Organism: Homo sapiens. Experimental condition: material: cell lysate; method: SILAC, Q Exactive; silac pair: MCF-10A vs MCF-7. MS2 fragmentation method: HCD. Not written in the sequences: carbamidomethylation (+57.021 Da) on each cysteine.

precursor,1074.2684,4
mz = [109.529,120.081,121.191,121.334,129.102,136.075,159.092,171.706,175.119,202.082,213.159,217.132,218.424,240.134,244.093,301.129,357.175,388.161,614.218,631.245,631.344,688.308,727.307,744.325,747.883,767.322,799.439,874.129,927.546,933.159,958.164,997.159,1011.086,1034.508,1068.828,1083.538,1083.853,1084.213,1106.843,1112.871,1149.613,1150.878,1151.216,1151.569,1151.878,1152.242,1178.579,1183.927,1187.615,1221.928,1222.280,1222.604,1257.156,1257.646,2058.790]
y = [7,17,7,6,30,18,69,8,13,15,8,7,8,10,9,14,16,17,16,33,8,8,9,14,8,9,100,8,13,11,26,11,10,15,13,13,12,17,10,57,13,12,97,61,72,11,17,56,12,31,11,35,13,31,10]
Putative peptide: SNWNEIVDSFDDMNLSESLLRGIYAYGFEKPSAIQQR isolated at M+1 - high
PTMs: none
From protein: Eukaryotic initiation factor 4A-I (EIF4A1, P60842)
Observed mass: 4293.044 Da (M+1 peak)
Order taken from the database: S1-N2, N4-E5, D8-S9, D11-L15, S16-Y24, A25-E29, P31-Q36
Explained peaks:
y1 175.12
y7 799.44
y8 927.55
y13++ 747.88
y22++ 1257.16
y27+++ 1034.51
y28+++ 1083.54
y30+++ 1150.88
y31+++ 1183.93
b2 202.08
b3 388.16
b5 631.25
b6 744.33
b5-NH3 614.22
b6-NH3 727.31
internal NEI 357.18
imm(F) 120.08
imm(Y) 136.08
imm(W) 159.09
y30+++ isotope 1151.22